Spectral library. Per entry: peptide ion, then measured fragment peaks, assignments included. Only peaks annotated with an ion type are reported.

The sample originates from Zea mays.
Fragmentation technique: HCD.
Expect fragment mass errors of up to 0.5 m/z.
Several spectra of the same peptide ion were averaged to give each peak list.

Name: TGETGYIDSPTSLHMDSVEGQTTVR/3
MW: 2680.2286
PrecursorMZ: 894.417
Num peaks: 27
136.03 46 imm(Y)
159.08 38 b2
175.09 33 y1
270.18 19 b3-H2O
288.20 43 b3
591.31 23 b6-H2O
661.46 19 y6
680.44 25 y12^2+
780.75 21 y14^2+
790.41 24 y7
879.63 48 y16^2+
889.54 15 y8
923.17 100 y17^2+
976.62 37 y9
980.65 69 y18^2+
1037.27 56 y19^2+
1091.73 36 y10
1092.64 23 y10 isotope
1118.76 32 y20^2+
1147.32 32 y21^2+
1154.16 15 b22^2+
1197.74 35 y22^2+
1222.57 51 y11
1223.62 24 y11 isotope
1359.75 38 y12
1360.83 37 y12 isotope
1472.90 15 y13
Assignment confidence: secure

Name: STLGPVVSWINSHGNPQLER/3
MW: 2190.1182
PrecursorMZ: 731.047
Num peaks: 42
159.11 16 imm(W)
171.12 20 b2-H2O
175.16 20 y1
189.09 23 b2
274.17 14 a3
284.24 26 b3-H2O
304.31 7 y2
341.22 10 b4-H2O
359.28 10 b4
417.31 9 y3
476.01 10 y8^2+
519.45 9 y9^2+
576.39 13 y10^2+
632.78 16 y11^2+
637.50 7 b7-NH3
642.48 35 y5
643.37 13 y5 isotope
723.57 11 b8-H2O
726.12 34 y12^2+
739.57 8 y6-NH3
756.52 14 y6
757.59 7 y6 isotope
769.62 92 y13^2+
813.54 54 y7
814.58 21 y7 isotope
819.16 100 y14^2+
868.72 23 y15^2+
917.25 61 y16^2+
945.71 79 y17^2+
950.66 29 y8
951.66 12 y8 isotope
1002.00 16 y18^2+
1037.59 35 y9
1038.59 13 y9 isotope
1043.61 8 y19-H2O^2+
1151.61 57 y10
1152.71 23 y10 isotope
1264.70 29 y11
1265.67 11 y11 isotope
1450.89 13 y12
1537.83 24 y13
1538.92 10 y13 isotope
Assignment confidence: secure

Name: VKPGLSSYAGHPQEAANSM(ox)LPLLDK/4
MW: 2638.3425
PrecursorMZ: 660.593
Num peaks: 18
147.17 18 y1
211.16 18 b2-NH3
228.21 22 b2
244.16 9 y2-H2O
262.17 21 y2
375.31 20 y3
488.37 14 y4
585.48 100 y5
586.45 32 y5 isotope
698.51 32 y6
699.44 15 y6 isotope
726.64 20 b14^2+
797.70 26 b16^2+
845.59 13 y7 or b17-H2O^2+
854.69 25 b17^2+
898.17 19 b18^2+
971.79 10 b19^2+
1097.63 12 b11
Assignment confidence: secure

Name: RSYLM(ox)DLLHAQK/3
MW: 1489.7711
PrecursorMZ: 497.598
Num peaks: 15
258.18 21 y2-NH3
275.19 15 y2
346.27 41 y3
407.25 79 b3
483.32 63 y4
520.36 100 b4
521.34 22 b4 isotope
596.44 56 y5
709.53 14 y6
782.43 78 b6
783.47 24 b6 isotope
824.60 26 y7
895.56 24 b7
980.58 8 a8
1008.57 32 b8
Assignment confidence: secure